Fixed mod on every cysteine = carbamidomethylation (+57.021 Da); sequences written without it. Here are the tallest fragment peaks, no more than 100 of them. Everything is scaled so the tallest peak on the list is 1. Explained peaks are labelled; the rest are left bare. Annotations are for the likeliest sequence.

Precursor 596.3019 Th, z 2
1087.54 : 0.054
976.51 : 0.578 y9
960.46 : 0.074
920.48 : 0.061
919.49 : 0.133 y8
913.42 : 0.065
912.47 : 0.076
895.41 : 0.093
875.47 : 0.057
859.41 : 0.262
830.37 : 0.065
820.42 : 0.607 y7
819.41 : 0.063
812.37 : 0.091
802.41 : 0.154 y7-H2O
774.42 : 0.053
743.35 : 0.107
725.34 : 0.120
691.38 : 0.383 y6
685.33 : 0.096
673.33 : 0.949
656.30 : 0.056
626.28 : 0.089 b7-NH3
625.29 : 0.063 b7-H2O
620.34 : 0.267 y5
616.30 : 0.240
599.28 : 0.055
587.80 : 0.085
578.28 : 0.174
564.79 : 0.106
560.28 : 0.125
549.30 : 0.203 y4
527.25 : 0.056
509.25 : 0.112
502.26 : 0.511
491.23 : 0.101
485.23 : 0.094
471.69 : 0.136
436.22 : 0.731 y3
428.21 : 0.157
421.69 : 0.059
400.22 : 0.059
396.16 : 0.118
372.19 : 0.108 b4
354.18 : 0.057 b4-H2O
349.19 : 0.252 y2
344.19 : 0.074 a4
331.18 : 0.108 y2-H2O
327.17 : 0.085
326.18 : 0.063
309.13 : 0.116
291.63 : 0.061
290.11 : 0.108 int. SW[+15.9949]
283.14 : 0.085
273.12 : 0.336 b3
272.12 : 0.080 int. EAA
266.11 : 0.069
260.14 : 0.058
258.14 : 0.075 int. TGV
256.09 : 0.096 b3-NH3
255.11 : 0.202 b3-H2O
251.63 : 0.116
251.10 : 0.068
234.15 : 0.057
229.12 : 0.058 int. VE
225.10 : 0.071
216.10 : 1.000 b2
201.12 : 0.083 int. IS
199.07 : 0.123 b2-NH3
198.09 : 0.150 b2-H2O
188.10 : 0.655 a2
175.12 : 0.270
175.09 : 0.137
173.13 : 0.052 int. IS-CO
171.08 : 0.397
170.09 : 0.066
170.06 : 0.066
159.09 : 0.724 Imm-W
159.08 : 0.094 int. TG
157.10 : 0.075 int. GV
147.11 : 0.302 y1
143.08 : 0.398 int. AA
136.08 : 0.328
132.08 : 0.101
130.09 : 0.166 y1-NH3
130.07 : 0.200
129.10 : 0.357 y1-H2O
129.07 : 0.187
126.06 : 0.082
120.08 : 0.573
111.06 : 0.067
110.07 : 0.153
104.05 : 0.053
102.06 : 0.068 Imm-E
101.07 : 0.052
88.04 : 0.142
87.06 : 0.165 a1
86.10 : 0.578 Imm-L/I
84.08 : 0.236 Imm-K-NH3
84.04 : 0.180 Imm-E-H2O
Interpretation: NTGVEAAISW[+15.9949]K
Certainty: medium
Other possibilities: none in contention

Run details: Taxon: Segatella baroniae B14. Experimental condition: strain: B14; material: cells; medium: M2-B. Proteins were digested with trypsin. How were the spectra acquired? On Q Exactive HF, using HCD.